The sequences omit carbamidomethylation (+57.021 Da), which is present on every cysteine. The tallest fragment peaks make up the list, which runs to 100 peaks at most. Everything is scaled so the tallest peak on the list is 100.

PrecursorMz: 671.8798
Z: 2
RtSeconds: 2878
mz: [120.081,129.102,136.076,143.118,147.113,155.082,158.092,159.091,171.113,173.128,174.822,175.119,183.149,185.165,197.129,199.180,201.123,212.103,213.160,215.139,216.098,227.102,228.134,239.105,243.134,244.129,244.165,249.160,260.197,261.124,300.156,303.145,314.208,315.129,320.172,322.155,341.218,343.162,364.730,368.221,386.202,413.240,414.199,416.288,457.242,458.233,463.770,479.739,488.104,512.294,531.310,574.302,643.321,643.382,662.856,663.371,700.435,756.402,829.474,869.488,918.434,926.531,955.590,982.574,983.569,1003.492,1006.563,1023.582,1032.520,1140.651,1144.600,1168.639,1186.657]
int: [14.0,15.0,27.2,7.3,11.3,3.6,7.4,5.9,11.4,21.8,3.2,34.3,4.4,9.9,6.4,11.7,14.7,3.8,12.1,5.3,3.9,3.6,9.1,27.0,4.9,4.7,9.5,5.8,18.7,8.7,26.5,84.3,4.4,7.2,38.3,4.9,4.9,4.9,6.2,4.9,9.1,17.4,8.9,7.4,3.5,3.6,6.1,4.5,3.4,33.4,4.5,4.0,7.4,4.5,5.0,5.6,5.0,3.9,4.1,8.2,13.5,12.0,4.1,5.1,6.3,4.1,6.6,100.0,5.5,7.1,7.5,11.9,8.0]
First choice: YRPPELLLGER, 99%
Formula: C61H99N17O17
Calculated mass: 1341.7405 Da
Organism: Homo sapiens
Specificity: one end was not made by the enzyme
Order taken from the database: Y1-R2, G9-E10
Identified fragments:
- 136.076: immonium Y
- 143.118: internal-LG-CO
- 158.092: y1-NH3
- 171.113: internal-LG
- 175.119: y1
- 215.139: internal-EL-CO
- 227.102: internal-PE
- 243.134: internal-EL
- 300.156: internal-LGE
- 303.145: b2-NH3
- 320.172: b2
- 413.240: internal-LLGE
- 457.242: y4-NH3
- 463.770: y8^2
- 512.294: y9^2
- 643.321: b5
- 663.371: prec-NH3^2
- 700.435: y6
- 756.402: b6
- 829.474: y7
- 869.488: b7
- 926.531: y8
- 982.574: b8
- 983.569: b8 M+1
- 1006.563: y9-NH3
- 1023.582: y9
- 1168.639: b10

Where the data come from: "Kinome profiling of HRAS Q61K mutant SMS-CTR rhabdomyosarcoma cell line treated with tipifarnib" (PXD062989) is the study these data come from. The sample was sourced from Homo sapiens. The peptides result from digestion with trypsin. Fragmentation: HCD; instrument: Q Exactive HF.